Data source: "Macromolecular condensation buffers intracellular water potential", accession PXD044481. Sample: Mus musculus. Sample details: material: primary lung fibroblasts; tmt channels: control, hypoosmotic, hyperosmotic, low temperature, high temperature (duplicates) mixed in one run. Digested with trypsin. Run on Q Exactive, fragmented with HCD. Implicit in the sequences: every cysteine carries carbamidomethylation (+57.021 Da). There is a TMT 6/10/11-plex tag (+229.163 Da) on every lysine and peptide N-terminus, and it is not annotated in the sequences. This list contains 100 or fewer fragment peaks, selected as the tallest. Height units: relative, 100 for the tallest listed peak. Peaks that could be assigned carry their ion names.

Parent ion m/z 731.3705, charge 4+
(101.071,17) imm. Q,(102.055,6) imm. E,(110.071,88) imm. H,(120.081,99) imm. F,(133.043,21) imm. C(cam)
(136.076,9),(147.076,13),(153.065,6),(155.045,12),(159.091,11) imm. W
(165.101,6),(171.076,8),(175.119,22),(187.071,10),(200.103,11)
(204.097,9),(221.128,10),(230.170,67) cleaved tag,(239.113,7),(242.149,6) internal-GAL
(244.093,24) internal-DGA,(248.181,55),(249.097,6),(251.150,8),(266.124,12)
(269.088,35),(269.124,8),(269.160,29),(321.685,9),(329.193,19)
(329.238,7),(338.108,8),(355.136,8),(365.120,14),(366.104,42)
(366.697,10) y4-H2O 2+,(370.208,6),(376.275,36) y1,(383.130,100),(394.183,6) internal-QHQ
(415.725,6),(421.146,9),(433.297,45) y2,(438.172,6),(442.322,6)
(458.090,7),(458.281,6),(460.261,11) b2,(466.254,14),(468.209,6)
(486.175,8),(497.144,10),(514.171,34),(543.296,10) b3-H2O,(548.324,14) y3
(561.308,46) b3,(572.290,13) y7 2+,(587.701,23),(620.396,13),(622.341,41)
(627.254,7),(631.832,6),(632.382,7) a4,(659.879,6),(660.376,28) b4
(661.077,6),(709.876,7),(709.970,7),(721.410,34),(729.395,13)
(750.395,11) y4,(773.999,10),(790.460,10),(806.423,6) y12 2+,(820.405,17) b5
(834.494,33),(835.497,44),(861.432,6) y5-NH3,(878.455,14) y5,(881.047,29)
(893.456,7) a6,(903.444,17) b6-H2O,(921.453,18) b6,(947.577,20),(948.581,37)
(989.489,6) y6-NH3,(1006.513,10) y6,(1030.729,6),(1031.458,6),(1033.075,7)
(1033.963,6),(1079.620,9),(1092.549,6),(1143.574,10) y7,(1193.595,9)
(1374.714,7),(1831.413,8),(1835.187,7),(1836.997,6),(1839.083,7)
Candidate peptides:
1) TETVCTFQDGALVQHQQW(+15.99)DGK (90%)
Error: +5.0 ppm; Explained intensity: 40%; Backbone bonds with an ion: 13 of 20; Source protein: Fatty acid-binding protein 5 (Fabp5, Q05816); Protein positions: 83-103; Order taken from the database: T1-E2, F7-D9, G10-Q14